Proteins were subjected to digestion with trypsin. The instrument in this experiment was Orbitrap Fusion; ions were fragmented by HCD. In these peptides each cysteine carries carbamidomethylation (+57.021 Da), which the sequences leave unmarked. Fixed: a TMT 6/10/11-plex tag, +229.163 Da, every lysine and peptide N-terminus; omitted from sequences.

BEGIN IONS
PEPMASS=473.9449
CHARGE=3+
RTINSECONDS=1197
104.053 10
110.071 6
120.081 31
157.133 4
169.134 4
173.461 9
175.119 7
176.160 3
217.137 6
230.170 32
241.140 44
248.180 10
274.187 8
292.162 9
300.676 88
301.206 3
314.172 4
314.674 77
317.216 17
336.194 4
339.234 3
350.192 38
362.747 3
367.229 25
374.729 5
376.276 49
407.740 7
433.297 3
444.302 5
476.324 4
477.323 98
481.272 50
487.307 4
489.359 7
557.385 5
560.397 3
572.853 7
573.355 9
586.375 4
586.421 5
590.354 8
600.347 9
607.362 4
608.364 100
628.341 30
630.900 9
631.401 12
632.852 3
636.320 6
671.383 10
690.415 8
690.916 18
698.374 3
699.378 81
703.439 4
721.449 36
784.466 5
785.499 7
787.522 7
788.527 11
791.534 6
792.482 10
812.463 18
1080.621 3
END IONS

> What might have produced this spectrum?
HNFAIMTK
Confidence: 99%

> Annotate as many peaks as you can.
{"608.364": "y3", "477.323": "y2", "699.378": "b4", "314.674": "b3²⁺", "481.272": "b2", "376.276": "y1", "241.140": "b2²⁺", "350.192": "b4²⁺", "721.449": "y4", "230.170": "whole tag", "120.081": "F immonium", "628.341": "b3", "367.229": "b1", "812.463": "b5", "671.383": "a4", "792.482": "y5", "104.053": "M immonium", "600.347": "a3", "590.354": "y3-H2O", "110.071": "H immonium", "784.466": "a5", "703.439": "y4-H2O", "339.234": "a1"}

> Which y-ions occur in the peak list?
y1, y2, y3, y4 and y5.